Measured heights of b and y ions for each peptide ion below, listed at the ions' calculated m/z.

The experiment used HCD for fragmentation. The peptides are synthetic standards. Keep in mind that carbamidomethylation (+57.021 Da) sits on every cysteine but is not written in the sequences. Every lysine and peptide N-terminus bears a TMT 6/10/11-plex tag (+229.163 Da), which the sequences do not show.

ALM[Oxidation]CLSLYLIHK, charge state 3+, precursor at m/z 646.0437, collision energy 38
257.17 59 y2(2+)
313.71 17 y3(2+)
376.28 92 y1
414.29 9 b2
513.33 100 y2
561.33 15 b3
626.42 47 y3
721.36 16 b4
739.50 26 y4
834.44 12 b5
902.57 17 y5
921.47 20 b6
1034.56 23 b7
1197.62 12 b8

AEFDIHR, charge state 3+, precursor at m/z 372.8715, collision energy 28
156.59 26 y2(2+)
175.12 50 y1
213.13 24 y3(2+)
270.65 3 y4(2+)
301.21 36 b1
312.18 86 y2
344.18 2 y5(2+)
425.26 37 y3
430.25 100 b2
540.29 29 y4
577.32 26 b3
687.36 4 y5
692.35 76 b4
805.43 2 b5
816.40 2 y6

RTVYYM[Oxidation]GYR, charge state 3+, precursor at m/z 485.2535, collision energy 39
175.12 100 y1
193.64 25 b1(2+)
244.16 33 b2(2+)
293.70 17 b3(2+)
338.18 8 y2
375.23 42 b4(2+)
395.20 75 y3
456.76 58 b5(2+)
530.28 17 b6(2+)
542.24 17 y4
558.79 25 b7(2+)
705.30 8 y5
749.45 8 b4

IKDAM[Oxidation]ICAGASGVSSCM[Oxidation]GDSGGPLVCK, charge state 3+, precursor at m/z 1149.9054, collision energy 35
343.25 6 b1
350.76 3 b2(2+)
376.28 32 y1
408.27 35 b3(2+)
423.26 5 y5(2+)
443.79 6 b4(2+)
517.31 14 b5(2+)
536.31 100 y2
573.85 7 b6(2+)
635.37 41 y3
653.87 18 b7(2+)
683.34 2 y11(2+)
689.39 14 b8(2+)
700.51 8 b2
717.90 25 b9(2+)
748.46 7 y4
753.41 21 b10(2+)
763.35 1 y12(2+)
796.93 15 b11(2+)
815.54 30 b3
825.44 21 b12(2+)
845.51 47 y5
874.98 11 b13(2+)
886.58 8 b4
902.53 33 y6
918.49 6 b14(2+)
959.55 38 y7
962.01 2 b15(2+)
1033.61 9 b5
1042.02 2 b16(2+)
1046.59 49 y8
1146.70 8 b6
1161.61 12 y9
1218.64 31 y10
1306.73 4 b7
1365.67 4 y11
1377.76 4 b8
1434.78 4 b9
1505.82 4 b10
1525.70 3 y12
1592.85 2 b11
1612.73 2 y13
1649.88 2 b12
1699.77 4 y14
1748.94 2 b13

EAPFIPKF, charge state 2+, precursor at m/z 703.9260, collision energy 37
359.21 34 b1
430.25 35 b2
523.34 3 y2
527.30 4 b3
620.40 100 y3
621.39 28 b7(2+)
674.37 34 b4
733.48 10 y4
787.46 37 b5
880.55 3 y5
977.60 25 y6
1048.64 9 y7

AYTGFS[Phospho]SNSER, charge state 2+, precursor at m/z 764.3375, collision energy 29
175.12 100 y1
301.21 81 b1
304.16 16 y2
391.19 14 y3
464.27 46 b2
505.24 11 y4
565.32 35 b3
592.27 42 y5
622.34 28 b4
769.41 20 b5

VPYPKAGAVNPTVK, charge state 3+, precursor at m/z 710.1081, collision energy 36
329.24 100 b1
337.23 4 y4(2+)
376.28 33 y1
426.29 4 b2
475.34 13 y2
522.34 5 b5(2+)
557.85 4 b6(2+)
576.39 8 y3
586.37 8 b7(2+)
589.35 9 b3
621.88 19 b8(2+)
671.42 10 b9(2+)
673.44 42 y4
721.96 1 y10(2+)
728.44 22 b10(2+)
770.48 53 y11(2+)
787.49 19 y5
827.49 4 b12(2+)
852.02 5 y12(2+)
877.02 1 b13(2+)
886.56 8 y6
900.54 57 y13(2+)
957.59 3 y7
1014.61 8 y8
1085.65 4 y9

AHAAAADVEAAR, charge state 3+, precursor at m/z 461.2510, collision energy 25
175.12 4 y1
219.64 20 b2(2+)
246.16 2 y2
255.16 64 b3(2+)
273.16 4 y5(2+)
290.67 100 b4(2+)
301.21 2 b1
317.19 15 y3
326.19 94 b5(2+)
330.67 1 y6(2+)
361.71 26 b6(2+)
366.19 2 y7(2+)
401.71 2 y8(2+)
419.22 70 b7(2+)
438.27 29 b2
446.24 37 y4
468.76 8 b8(2+)
509.30 11 b3
533.28 6 b9(2+)
545.30 29 y5
568.80 2 b10(2+)
580.34 9 b4
651.38 7 b5
660.33 48 y6
722.41 2 b6
731.37 37 y7
802.41 30 y8
837.44 4 b7
873.44 10 y9
944.48 1 y10

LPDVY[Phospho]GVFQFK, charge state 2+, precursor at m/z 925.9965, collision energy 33
343.25 100 b1
376.28 29 y1
440.31 2 b2
523.34 17 y2
555.33 30 b3
651.40 11 y3
654.40 5 b4
754.87 8 y10(2+)
798.47 13 y4
897.43 3 b5
954.56 7 y6
1053.52 4 b7
1197.59 5 y7
1200.59 3 b8
1296.66 10 y8
1328.65 3 b9
1508.74 25 y10

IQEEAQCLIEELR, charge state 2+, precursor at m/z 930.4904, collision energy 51
175.12 100 y1
288.20 57 y2
343.25 73 b1
417.25 14 y3
471.31 58 b2
546.29 5 y4
600.36 55 b3
659.37 4 y5
729.40 78 b4
772.46 13 y6
800.44 34 b5
928.49 19 b6
932.49 1 y7
1060.55 7 y8
1088.52 4 b7
1131.58 1 y9